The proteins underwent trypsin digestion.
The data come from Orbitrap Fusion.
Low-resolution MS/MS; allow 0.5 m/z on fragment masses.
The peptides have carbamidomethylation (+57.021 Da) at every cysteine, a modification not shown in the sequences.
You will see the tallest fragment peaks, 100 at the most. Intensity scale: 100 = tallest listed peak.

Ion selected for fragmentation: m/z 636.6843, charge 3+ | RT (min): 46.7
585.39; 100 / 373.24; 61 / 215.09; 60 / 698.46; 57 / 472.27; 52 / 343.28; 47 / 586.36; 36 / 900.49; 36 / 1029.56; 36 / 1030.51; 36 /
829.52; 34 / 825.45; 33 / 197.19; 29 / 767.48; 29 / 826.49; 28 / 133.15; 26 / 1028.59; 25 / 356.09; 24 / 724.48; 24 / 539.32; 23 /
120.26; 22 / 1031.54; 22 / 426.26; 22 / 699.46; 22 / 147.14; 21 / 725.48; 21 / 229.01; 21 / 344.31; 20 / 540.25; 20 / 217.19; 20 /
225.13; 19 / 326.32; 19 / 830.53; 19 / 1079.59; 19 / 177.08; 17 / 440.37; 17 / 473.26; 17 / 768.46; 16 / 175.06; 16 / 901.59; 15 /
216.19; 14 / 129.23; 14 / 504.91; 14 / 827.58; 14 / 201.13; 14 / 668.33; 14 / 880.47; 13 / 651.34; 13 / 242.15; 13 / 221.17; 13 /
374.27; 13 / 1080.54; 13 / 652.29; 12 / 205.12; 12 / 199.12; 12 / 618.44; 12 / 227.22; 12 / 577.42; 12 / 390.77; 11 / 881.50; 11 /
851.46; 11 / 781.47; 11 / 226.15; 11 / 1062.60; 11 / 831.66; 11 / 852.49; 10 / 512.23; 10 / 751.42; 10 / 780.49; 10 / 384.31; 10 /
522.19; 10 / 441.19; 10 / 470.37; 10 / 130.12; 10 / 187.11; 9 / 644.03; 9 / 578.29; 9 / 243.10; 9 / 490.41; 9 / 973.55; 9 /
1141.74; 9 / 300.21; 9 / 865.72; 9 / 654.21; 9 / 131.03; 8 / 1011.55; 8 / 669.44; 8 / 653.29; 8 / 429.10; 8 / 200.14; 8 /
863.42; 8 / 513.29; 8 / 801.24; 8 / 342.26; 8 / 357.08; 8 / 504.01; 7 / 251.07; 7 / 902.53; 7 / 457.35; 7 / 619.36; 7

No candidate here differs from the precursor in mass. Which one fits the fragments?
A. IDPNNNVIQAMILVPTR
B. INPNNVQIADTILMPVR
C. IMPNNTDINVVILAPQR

It's A: IDPNNNVIQAMILVPTR.

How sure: near certain
Ion assignments: y1 (175.06), a2 (201.13), y3 (373.24), y3 iso1 (374.27), y4 (472.27), y4 iso1 (473.26), b9²⁺ (504.91), y5 (585.39), y5 iso1 (586.36), b6 (668.33), y6 (698.46), y6 iso1 (699.46), b7 (767.48), y7 (829.52), y7 iso1 (830.53), b8-NH3 (863.42), b8 (880.47), y8 (900.49), y8 iso1 (901.59), y9 (1028.59), b10 (1079.59), b10 iso1 (1080.54), y10 (1141.74)